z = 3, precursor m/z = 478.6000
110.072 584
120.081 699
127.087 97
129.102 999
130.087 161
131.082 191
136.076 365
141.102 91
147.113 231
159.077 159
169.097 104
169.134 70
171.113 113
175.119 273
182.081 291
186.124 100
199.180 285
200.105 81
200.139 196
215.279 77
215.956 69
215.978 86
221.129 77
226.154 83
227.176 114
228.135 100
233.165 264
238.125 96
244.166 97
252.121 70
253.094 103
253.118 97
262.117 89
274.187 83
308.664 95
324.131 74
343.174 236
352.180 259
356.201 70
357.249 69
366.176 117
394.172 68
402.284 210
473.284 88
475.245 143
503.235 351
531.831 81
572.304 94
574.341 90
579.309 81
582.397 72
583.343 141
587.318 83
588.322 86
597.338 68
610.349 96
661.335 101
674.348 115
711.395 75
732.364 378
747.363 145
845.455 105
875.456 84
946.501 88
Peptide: LFNLAKDDDVRK (0.99)
Elemental formula: C63H104N18O20
Protein match: 40S ribosomal protein S6 (LOC100822365, I1H4V9)
Protein positions: 146-157
Observed mass: 1432.778 Da
Residues whose order the peaks leave open: L1-F2, N3-L4, V10-R11
Peak assignments: y1-H2O at 129.10 | F immonium at 120.08 | a2 at 233.17 | y1 at 147.11 | y3 at 402.28 | y1-NH3 at 130.09 | y6 at 747.36 | y8 at 946.50 | y7 at 875.46 | y10 2+ at 587.32

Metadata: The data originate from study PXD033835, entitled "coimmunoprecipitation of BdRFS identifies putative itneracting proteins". The analysed material came from Brachypodium distachyon. Conditions of this sample: material: leaf; health: healthy; extract: co-immunoprecipitation eluate, in-gel trypsin digest. Enzymatic digestion was performed using trypsin. The spectra come from Q Exactive HF, and fragmentation was by HCD.